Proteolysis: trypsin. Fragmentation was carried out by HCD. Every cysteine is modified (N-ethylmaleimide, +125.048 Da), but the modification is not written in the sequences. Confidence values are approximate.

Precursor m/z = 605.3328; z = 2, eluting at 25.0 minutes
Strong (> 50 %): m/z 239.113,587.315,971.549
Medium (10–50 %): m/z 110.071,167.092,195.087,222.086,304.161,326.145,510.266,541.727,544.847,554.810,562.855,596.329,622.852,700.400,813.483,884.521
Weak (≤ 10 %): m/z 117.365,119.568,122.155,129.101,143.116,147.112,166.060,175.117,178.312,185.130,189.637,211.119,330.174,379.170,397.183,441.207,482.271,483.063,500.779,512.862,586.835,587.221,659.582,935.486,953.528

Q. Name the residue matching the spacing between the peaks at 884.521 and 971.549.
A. It works out to 87.028, which fits serine (S) (residue mass 87.032).

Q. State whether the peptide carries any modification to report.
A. None.

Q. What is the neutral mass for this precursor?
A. M = (m/z − 1.00728) × 2 = 1208.651 Da.

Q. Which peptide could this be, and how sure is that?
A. THSALLPSQQK (99%)

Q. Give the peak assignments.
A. 147.112 = y1 | 587.315 = y5 | 700.400 = y6 | 813.483 = y7 | 884.521 = y8 | 971.549 = y9 | 554.810 = y10++ | 239.113 = b2 | 326.145 = b3 | 397.183 = b4 | 510.266 = b5 | 935.486 = b9 | 129.101 = y1-H2O | 953.528 = y9-H2O | 379.170 = b4-H2O | 211.119 = a2 | 482.271 = a5 | 596.329 = precursor-H2O++ | 441.207 = int PSQQ | 110.071 = imm(H)

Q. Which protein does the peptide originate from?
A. Dolichyl-diphosphooligosaccharide--protein glycosyltransferase subunit 1 (Rt10032_c20g6338, A0A511KPP5, Rhodotorula toruloides), residues 328 to 338 (other genes whose proteins hold it: 2).